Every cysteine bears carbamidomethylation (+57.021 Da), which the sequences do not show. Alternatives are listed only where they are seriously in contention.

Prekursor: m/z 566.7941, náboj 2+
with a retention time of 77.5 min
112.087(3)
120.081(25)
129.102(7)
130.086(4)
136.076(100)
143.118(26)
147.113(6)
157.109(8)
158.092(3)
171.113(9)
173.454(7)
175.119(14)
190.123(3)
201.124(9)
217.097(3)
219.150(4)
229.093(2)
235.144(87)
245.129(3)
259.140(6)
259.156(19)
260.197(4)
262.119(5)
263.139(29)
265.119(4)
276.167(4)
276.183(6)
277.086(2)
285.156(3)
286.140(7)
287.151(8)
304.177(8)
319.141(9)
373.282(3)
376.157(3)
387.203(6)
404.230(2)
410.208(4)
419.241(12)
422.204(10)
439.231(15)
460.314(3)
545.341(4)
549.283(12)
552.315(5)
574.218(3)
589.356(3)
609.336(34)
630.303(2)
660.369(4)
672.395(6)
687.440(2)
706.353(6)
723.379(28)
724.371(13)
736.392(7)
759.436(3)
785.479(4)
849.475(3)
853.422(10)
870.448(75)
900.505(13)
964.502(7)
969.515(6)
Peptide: YVFNGIYTR [0.99]
Modified residues: none
Formula: C54H77N13O14
Monoisotopic mass: 1131.5713 Da
Error: +2.1 ppm
Explained intensity: 71%
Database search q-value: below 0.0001
Measured neutral mass: 1131.574 Da
Fragment assignments: immonium R-17 at 112.087, immonium F at 120.081, immonium Y at 136.076, int(GI-28) at 143.118, y_1-18 at 157.109, y_1-17 at 158.092, int(GI) at 171.113, y_1 at 175.119, a_2 at 235.144, b_2-18 at 245.129, y_2-17 at 259.140, int(FN) at 262.119, b_2 at 263.139, int(YT) at 265.119, y_2 at 276.167, int(NGI) at 285.156, int(FNG) at 319.141, b_3 at 410.208, y_3-17 at 422.204, y_3 at 439.231, y_4 at 552.315, y_5 at 609.336, y_6-17 at 706.353, y_6 at 723.379, y_7-17 at 853.422, y_7 at 870.448, y_8 at 969.515

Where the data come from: Derived from Fusobacterium nucleatum subsp. nucleatum ATCC 23726. Recorded for this sample: strain: ATCC 23726; material: cells; genome: NZ_CP028109.1. enzyme=trypsin. Which instrument and fragmentation? Orbitrap Fusion and HCD.